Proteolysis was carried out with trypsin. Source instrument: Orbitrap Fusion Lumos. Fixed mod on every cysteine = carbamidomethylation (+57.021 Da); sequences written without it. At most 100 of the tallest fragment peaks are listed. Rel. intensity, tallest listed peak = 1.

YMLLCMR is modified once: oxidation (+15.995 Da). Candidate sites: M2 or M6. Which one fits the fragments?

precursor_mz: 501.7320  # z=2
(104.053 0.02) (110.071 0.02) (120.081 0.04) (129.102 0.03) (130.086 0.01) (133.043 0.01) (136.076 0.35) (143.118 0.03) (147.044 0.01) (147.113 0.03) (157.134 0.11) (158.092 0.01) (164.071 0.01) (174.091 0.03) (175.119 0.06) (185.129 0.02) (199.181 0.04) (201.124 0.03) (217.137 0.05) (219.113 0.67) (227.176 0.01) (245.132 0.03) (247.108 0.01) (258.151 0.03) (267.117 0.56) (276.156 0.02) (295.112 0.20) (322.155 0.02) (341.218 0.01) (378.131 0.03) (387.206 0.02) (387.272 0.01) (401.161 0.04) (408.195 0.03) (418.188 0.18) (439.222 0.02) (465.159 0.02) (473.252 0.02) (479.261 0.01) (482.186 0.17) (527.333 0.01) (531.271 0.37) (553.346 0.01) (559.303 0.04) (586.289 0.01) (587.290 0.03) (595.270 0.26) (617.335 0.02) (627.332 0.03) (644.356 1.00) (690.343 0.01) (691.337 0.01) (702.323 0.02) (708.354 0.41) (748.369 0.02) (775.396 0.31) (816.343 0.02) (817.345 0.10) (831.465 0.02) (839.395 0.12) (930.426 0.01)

So it is M6: YMLLCM(+15.99)R. M6 fits b2 at 295.112, y4 at 595.270 and y5 at 708.354; the alternative, M2, fails to.

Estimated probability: 0.99
Annotation: 104.053 [imm M], 133.043 [imm C(cam)], 136.076 [imm Y], 158.092 [y1-NH3], 175.119 [y1], 267.117 [a2], 295.112 [b2], 322.155 [y2], 387.206 [int(LLC)], 408.195 [b3], 418.188 [y3-CH4SO], 465.159 [y3-NH3], 482.186 [y3], 531.271 [y4-CH4SO], 595.270 [y4], 644.356 [y5-CH4SO], 708.354 [y5], 775.396 [y6-CH4SO], 839.395 [y6]